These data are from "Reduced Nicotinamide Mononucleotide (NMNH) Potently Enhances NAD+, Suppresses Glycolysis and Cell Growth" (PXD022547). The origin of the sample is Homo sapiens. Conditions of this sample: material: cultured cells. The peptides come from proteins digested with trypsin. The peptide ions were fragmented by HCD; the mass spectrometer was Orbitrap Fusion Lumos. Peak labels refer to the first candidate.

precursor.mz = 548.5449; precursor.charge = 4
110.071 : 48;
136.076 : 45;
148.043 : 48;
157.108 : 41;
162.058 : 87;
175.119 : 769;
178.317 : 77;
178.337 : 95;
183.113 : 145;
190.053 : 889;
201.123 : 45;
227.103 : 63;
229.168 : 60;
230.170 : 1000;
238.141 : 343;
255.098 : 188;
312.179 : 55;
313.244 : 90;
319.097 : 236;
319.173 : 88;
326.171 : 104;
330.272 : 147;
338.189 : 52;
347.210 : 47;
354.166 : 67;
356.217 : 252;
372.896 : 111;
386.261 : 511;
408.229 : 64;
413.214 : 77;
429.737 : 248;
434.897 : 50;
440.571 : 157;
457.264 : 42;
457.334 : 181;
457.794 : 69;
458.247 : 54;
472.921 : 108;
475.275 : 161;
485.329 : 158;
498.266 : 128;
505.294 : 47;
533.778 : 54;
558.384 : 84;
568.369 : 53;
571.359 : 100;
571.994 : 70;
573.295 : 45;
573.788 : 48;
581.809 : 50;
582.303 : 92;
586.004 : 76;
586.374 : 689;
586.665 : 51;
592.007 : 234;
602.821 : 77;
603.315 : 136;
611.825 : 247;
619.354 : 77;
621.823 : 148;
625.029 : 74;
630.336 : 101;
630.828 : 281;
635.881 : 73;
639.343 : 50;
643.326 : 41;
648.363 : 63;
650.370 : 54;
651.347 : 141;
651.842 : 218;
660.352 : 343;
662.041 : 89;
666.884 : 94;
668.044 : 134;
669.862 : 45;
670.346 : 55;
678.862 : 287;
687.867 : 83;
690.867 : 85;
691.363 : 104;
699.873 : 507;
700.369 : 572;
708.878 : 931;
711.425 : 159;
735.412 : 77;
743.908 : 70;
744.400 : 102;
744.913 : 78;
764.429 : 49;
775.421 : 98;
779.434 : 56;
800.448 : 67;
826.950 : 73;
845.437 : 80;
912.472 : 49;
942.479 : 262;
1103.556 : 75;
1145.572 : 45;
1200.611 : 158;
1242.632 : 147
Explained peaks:
175.119 y1
475.275 y4
238.141 y4^2
912.472 y8
611.825 y11^2
660.352 y12^2
440.571 y12^3
708.878 y13^2
472.921 y13^3
592.007 y14^3
625.029 y15^3
668.044 y16^3
190.053 b1
319.097 b2
775.421 b4
157.108 y1-18
457.264 y4-18
458.247 y4-17
602.821 y11-18^2
603.315 y11-17^2
651.347 y12-18^2
651.842 y12-17^2
699.873 y13-18^2
700.369 y13-17^2
255.098 b2-64
354.166 b3-64
711.425 b4-64
743.908 b11-18^2
744.400 b11-17^2
162.058 a1
457.334 internal VK[TMT6plex]
568.369 internal EVK[TMT6plex]-18
586.374 internal EVK[TMT6plex]
230.170 whole tag
Putative IDs:
  [Acetyl]-M[Oxidation]EVK[TMT6plex]PPPGRPQPDSGRR [99%]
Mods: acetylation on the N-terminus, oxidation on M1 and a TMT 6/10/11-plex tag on K4
Molecular formula: C90[13C]4H156N29[15N]O28S
Theoretical neutral mass: 2190.1531 Da
Error: -1.2 ppm
Share of listed intensity explained: 59%
Cleavages seen: 9 of 16
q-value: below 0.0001
Order not shown by the fragments: P7-R9, P10-D13, S14-R16